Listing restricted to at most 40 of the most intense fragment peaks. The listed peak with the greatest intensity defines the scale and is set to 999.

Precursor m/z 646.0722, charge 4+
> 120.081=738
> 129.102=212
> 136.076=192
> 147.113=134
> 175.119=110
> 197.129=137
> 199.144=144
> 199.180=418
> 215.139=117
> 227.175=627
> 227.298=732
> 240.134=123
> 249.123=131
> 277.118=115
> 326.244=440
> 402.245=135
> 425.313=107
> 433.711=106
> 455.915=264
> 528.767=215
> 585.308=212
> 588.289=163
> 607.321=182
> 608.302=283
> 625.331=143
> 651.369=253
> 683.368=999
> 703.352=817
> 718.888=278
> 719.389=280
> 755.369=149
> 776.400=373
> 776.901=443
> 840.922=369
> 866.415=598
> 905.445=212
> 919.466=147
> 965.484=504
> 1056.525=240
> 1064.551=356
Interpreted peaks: 175.12: y1 +R, 402.25: y4 +GGL, 919.47: y8, 1056.53: y9 +H, 528.77: y9^2, 585.31: y10^2 +I, 683.37: y12^2 +PV, 455.92: y12^3, 718.89: y13^2 +A, 776.40: y14^2 +D, 840.92: y15^2 +E, 905.45: y16^2 +Q(deam), 625.33: b6, 651.37: y12-CH4SO^2, 240.13: b2-NH3, 120.08: b2-H2O^2, 607.32: b6-H2O, 608.30: b6-NH3, 755.37: b7-NH3, 197.13: internal-PV, 249.12: internal-FQ(deam)-CO, 277.12: internal-FQ(deam), 719.39: y13^2 M+1, 776.90: y14^2 M+1
Putative peptide: QKPDGVFQ(deam)EDAPVIHQEM(ox)IGGLR (98%)
Theoretical neutral mass: 2580.2642 Da | Error: -1.8 ppm | Share of listed intensity explained: 54% | Organism: Homo sapiens | Observed mass: 2580.260 Da | Order not fixed by the main ion series: Q1-V6, P12-V13, Q16-I19, G20-L22

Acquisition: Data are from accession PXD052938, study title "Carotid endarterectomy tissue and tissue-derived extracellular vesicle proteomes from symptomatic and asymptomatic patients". The biological source of the sample is Homo sapiens. The peptides result from digestion with trypsin. MS2 spectra: HCD, acquired on Orbitrap Exploris 480.